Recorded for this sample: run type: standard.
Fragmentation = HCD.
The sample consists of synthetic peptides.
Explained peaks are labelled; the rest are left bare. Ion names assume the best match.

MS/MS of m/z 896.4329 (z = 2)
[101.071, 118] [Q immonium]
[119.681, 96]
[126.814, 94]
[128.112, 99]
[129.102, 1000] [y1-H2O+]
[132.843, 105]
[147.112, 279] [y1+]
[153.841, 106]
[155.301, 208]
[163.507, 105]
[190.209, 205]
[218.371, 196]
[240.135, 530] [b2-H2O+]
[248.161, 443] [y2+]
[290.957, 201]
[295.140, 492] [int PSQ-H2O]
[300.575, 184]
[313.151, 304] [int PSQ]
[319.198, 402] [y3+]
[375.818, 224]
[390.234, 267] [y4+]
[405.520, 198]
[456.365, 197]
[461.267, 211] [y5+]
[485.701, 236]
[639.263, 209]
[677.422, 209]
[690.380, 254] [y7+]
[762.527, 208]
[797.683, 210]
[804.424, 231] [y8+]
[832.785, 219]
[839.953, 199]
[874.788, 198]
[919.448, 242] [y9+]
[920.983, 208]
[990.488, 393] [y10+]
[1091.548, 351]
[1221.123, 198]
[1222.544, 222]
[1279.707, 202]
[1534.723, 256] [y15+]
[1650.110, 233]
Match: EKPSQMTADNTQAAATK
Confidence: secure, 99%
Mass error: +2.4 ppm
Neutral mass: 1790.851 Da
Stretches of unproven order: E1-K2, P3-T7, T11-Q12